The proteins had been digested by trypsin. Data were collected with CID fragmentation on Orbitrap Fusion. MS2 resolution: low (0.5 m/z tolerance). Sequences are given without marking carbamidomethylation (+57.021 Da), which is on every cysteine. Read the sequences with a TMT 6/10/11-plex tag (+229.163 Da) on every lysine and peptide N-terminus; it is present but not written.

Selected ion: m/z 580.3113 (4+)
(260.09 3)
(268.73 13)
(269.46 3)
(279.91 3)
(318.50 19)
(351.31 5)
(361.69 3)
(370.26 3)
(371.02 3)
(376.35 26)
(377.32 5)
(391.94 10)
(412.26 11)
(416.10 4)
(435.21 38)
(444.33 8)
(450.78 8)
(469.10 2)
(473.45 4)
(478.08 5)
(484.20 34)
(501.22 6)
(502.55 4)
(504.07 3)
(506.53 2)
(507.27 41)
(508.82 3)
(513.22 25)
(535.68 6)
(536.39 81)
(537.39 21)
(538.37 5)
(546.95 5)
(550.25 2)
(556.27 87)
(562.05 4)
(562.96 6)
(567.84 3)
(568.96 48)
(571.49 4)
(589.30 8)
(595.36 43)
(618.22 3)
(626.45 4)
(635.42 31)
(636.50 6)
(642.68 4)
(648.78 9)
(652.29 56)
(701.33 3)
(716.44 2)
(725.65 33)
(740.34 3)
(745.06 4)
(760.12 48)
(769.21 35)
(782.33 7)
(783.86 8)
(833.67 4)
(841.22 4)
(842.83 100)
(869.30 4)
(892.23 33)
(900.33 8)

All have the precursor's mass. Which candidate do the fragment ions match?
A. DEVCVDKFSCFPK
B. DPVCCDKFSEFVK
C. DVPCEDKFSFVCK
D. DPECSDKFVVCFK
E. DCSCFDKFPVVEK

DVPCEDKFSFVCK, labeled C.

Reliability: 0.99
Identified fragments: y2(2+) (268.73), y3(2+) (318.50), y1 (376.35), y1 M+1 (377.32), y4(2+) (391.94), b2 (444.33), y6(2+) (508.82), y2 (536.39), y2 M+1 (537.39), y3 (635.42), y3 M+1 (636.50), b7(2+) (652.29), b4 (701.33), b8(2+) (725.65), y8(2+) (745.06), b9-H2O(2+) (760.12), b9(2+) (769.21), b10(2+) (842.83), b11(2+) (892.23)